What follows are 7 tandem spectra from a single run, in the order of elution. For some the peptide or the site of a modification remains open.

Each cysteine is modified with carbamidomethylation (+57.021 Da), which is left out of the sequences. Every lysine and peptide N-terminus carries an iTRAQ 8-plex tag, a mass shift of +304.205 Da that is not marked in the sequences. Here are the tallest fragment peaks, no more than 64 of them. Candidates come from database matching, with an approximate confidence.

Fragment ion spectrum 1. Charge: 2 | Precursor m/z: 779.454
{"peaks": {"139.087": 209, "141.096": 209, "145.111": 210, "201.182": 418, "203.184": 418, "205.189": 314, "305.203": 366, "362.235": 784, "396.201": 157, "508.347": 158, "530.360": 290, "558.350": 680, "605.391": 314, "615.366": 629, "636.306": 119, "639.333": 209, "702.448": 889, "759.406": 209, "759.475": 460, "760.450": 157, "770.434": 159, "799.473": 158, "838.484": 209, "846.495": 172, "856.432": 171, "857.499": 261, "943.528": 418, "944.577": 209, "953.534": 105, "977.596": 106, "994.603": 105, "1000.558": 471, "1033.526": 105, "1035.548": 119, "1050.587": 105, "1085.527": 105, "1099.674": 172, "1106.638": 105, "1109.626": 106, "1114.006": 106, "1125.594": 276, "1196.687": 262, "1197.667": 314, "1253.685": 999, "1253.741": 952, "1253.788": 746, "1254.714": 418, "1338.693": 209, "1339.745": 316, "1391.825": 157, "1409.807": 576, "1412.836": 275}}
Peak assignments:
y4+: 702.448
b1+: 362.235
b3+: 558.350
b4+: 615.366
y8+: 1000.558
y5+: 759.475
y3+: 605.391
a3+: 530.360
y10+: 1196.687
b7-H2O+: 838.484
y6+: 846.495
y2+: 508.347
b6+: 799.473
b8+: 953.534
b9+: 1050.587
Candidates, best first:
1) GPVGPSGPPGK, probability 0.90
Molecular formula: C56[13C]14H116N18[15N]2O19; Calculated monoisotopic mass: 1556.9136 Da; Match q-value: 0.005; Protein: Collagen type III alpha 1 chain (COL3A1, A0ABI7YMF6); Location: 1145-1155; Measured neutral mass: 1556.893 Da

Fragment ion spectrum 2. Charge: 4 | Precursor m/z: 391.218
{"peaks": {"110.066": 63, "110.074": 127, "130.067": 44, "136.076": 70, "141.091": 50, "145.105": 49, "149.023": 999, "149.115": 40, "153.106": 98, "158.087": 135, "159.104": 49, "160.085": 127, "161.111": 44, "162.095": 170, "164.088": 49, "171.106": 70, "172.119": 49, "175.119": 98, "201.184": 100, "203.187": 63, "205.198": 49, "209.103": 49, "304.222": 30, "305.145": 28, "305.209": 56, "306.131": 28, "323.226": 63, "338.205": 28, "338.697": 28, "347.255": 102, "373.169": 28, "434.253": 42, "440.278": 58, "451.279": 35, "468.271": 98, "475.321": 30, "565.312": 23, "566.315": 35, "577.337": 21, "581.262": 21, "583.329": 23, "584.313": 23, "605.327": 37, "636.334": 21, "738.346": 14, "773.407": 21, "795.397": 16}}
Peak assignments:
y1+: 175.119
b1+: 468.271
Y immonium: 136.076
a1+: 440.278
cleaved tag: 305.209
b2+: 605.327
y4+: 565.312
a2+: 577.337
y5+: 636.334
y6+: 773.407
Candidates, best first:
1) YHAIHANIYR, probability 0.80
Measured neutral mass: 1560.843 Da

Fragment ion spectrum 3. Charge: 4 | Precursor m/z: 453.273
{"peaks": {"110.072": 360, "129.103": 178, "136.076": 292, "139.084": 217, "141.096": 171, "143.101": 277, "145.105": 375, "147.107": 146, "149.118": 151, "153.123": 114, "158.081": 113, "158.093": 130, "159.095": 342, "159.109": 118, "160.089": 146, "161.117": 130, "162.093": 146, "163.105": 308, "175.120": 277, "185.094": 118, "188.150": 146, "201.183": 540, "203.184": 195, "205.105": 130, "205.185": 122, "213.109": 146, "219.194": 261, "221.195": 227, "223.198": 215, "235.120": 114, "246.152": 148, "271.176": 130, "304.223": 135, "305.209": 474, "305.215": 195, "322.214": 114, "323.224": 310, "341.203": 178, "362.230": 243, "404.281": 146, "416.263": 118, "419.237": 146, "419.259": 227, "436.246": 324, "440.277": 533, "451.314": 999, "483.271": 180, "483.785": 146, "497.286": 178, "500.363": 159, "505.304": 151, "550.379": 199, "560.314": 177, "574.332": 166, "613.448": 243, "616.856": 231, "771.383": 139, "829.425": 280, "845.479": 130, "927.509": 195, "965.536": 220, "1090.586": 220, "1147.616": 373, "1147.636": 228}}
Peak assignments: no ion series assigned
Candidates, best first: no confident match
Measured neutral mass: 1809.063 Da

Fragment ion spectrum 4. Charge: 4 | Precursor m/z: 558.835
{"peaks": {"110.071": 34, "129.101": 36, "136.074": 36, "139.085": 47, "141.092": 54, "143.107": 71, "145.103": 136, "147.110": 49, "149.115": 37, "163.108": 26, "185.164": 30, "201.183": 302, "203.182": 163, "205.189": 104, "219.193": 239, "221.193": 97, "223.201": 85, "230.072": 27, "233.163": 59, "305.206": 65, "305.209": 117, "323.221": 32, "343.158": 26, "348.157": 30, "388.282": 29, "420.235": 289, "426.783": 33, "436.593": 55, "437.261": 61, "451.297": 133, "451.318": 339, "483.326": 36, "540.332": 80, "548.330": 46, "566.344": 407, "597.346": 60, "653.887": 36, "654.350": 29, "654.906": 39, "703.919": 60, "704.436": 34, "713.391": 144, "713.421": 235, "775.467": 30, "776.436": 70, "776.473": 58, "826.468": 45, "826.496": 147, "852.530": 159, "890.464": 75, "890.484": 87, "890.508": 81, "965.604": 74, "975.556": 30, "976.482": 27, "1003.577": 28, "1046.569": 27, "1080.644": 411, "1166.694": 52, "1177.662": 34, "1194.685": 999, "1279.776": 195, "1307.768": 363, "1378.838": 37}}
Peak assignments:
y2+: 566.344
y1+: 451.318
b1+: 420.235
b4+: 826.496
b3+: 713.391
cleaved tag: 305.209
y7++: 703.919
y2-H2O+: 548.330
H immonium: 110.071
Candidates, best first:
1) DRHIKLHTGDK, probability 0.45
Measured neutral mass: 2231.311 Da

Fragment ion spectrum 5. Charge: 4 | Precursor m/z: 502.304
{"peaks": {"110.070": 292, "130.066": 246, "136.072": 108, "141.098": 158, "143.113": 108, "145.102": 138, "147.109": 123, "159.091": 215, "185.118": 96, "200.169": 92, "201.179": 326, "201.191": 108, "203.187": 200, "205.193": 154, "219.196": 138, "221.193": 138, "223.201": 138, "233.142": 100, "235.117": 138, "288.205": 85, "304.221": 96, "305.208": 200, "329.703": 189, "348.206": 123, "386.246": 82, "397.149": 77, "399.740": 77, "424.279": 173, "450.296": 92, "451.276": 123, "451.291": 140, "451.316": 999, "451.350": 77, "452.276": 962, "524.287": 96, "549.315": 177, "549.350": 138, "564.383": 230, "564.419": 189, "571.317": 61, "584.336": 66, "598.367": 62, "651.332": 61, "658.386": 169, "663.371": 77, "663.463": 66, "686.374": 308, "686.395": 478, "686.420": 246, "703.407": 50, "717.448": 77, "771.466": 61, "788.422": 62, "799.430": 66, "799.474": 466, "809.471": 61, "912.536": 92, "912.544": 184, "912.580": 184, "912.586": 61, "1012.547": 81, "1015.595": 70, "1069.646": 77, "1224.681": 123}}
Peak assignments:
y1+: 451.316
b1+: 452.276
b3+: 686.395
b4+: 799.474
H immonium: 110.070
W immonium: 159.091
cleaved tag: 305.208
b5+: 912.544
a1+: 424.279
a3+: 658.386
internal PH: 235.117
b8-H2O+: 1224.681
b9-H2O++: 663.371
b7-H2O++: 584.336
y3+: 663.463
Candidates, best first:
1) FPHLLWSGTVLK, probability 0.70
Measured neutral mass: 2005.187 Da

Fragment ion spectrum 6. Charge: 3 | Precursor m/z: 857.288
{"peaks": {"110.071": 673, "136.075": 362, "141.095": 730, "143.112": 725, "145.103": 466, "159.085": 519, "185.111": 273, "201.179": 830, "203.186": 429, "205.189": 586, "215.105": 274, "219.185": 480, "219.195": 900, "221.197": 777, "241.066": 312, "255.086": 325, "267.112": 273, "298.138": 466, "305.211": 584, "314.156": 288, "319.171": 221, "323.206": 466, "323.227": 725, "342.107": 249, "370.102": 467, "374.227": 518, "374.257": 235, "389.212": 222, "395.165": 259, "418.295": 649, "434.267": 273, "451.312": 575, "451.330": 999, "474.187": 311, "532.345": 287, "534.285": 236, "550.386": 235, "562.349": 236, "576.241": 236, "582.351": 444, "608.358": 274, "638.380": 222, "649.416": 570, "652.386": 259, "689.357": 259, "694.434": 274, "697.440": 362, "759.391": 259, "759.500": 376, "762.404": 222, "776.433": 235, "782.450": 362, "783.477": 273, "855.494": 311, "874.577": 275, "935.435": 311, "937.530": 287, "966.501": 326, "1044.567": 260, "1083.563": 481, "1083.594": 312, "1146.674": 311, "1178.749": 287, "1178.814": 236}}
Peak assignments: no ion series assigned
Candidates, best first: unassigned
Measured neutral mass: 2568.842 Da

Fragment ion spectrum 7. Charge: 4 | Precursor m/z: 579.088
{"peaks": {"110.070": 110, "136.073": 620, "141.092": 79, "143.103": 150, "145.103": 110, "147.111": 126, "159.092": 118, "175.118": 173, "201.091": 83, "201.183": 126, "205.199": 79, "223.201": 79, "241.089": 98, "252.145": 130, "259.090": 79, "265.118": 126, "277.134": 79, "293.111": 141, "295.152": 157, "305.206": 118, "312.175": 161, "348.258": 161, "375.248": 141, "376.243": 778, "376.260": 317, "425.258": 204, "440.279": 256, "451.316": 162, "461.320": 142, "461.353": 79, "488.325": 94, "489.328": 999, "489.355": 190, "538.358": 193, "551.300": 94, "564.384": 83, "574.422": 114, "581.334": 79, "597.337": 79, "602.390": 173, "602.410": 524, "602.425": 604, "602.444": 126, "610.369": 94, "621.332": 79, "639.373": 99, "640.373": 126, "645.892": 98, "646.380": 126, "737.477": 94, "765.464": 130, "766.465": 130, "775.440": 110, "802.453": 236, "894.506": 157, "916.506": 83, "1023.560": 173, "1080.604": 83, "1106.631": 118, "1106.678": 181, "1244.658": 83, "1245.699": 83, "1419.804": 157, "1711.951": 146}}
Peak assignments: no ion series assigned
Candidates, best first: none found
Measured neutral mass: 2312.323 Da

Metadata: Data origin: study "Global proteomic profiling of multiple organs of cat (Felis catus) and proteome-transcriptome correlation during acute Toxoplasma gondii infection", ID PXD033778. Sample organism: Felis catus. The proteins were cleaved with trypsin. Data were collected on TripleTOF 5600.